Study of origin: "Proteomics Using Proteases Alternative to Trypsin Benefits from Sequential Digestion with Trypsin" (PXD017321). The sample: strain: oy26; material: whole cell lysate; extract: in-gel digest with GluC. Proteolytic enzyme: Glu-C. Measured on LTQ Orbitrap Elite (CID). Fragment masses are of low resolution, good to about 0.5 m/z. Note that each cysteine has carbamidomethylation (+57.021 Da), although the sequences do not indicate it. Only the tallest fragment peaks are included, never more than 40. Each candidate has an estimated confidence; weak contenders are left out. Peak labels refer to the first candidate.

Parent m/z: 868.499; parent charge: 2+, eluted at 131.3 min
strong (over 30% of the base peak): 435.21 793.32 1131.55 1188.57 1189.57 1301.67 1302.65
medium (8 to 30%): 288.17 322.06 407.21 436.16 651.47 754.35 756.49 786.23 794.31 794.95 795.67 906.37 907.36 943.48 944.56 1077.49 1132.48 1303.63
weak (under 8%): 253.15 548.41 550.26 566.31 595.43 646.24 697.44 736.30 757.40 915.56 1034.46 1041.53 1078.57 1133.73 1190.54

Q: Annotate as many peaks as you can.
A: 550.26 y4, 736.30 y5, 793.32 y6, 906.37 y7, 1034.46 y8, 1131.55 y9, 566.31 y9++, 1188.57 y10, 1301.67 y11, 756.49 y13++, 548.41 b5, 943.48 b9, 407.21 a4, 915.56 a9, 322.06 b3 or y2, 435.21 y3 or b4, 651.47 y11++ or b12++, 794.31 y6 13C, 907.36 y7 13C, 1132.48 y9 13C, 1189.57 y10 13C, 1302.65 y11 13C

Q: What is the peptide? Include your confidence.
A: (pyro)-QLPILGPKIGWDLRF (0.99)